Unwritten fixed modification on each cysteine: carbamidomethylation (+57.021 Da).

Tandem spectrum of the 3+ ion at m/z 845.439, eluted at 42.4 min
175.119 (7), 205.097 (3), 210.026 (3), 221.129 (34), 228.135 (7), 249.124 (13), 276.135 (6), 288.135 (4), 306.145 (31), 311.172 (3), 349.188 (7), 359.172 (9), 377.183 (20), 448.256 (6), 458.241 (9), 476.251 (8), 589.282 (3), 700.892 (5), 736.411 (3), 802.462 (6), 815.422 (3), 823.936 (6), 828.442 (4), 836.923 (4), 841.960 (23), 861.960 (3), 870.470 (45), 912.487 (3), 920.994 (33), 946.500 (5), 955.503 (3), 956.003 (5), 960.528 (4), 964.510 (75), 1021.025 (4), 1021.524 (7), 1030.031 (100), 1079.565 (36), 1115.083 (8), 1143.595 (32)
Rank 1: TFGAVMSTGPNAGQVRGPVQVAFSR
Probability correct: 0.99
Competing matches: none close
Modifications: none | Calculated mass: 2533.2860 Da | Share of listed intensity explained: 94% | Bond coverage: 12 of 24 | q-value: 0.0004 | Source protein: CRISPR-associated protein Csd2 (NITINOP_2581, A0A0S4KSV4) | Location: 115-139 | Measured neutral mass: 2533.295 Da | Order not shown by the fragments: T1-F2, P10-N11, G13-R16, G17-S24
What each peak is:
175.119 7 y1
205.097 3 internal-FG
210.026 3 none
221.129 34 a2
228.135 7 internal-QV
249.124 13 b2
276.135 6 internal-FGA
288.135 4 b3-H2O
306.145 31 b3
311.172 3 none
349.188 7 a4
359.172 9 b4-H2O
377.183 20 b4
448.256 6 a5
458.241 9 b5-H2O
476.251 8 b5
589.282 3 b6-H2O
700.892 5 y13 2+
736.411 3 y14 2+
802.462 6 none
815.422 3 none
823.936 6 none
828.442 4 none
836.923 4 none
841.960 23 y16 2+
861.960 3 y17-NH3 2+
870.470 45 y17 2+
912.487 3 y18-NH3 2+
920.994 33 y18 2+
946.500 5 none
955.503 3 y19-H2O 2+
956.003 5 y19-NH3 2+
960.528 4 y9
964.510 75 y19 2+
1021.025 4 y20-H2O 2+
1021.524 7 y20-NH3 2+
1030.031 100 y20 2+
1079.565 36 y21 2+
1115.083 8 y22 2+
1143.595 32 y23 2+

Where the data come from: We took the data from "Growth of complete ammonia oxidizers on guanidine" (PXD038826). The sample was taken from Candidatus Nitrospira inopinata. The proteins had been digested by trypsin. Instrument: Q Exactive HF (fragmentation by HCD).